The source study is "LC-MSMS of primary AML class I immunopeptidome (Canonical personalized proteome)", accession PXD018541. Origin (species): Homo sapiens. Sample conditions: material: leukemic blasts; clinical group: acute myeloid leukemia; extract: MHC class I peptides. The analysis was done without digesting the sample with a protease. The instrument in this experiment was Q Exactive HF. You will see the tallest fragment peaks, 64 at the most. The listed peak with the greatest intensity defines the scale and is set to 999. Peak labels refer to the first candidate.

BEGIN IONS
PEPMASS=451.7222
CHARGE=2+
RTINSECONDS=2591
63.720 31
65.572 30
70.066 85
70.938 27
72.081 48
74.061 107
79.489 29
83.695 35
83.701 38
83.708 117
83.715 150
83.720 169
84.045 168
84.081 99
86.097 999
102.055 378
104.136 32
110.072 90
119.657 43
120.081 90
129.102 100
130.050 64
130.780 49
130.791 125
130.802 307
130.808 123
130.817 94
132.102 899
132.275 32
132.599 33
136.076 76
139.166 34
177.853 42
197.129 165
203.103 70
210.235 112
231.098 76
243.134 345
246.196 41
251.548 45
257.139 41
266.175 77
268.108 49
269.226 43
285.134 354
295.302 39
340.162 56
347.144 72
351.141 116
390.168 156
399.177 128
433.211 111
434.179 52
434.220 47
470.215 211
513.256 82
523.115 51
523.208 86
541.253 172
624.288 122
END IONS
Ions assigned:
m/z 74.061: imm T
m/z 84.045: imm E-H2O
m/z 86.097: imm L/I
m/z 102.055: imm E
m/z 110.072: imm H
m/z 120.081: imm F
m/z 132.102: y1
m/z 203.103: TE-CO internal
m/z 231.098: TE internal
m/z 243.134: y2-H2O
m/z 257.139: a2
m/z 285.134: b2
m/z 399.177: b3
m/z 470.215: b4
m/z 513.256: a5
m/z 541.253: b5
m/z 624.288: b6-H2O
Top candidate: FHNAATEL
Confidence in the match: near certain
Could also be: none
Theoretical neutral mass: 901.4294 Da
Matched intensity: 57%
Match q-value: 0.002
Precursor neutral mass: 901.430 Da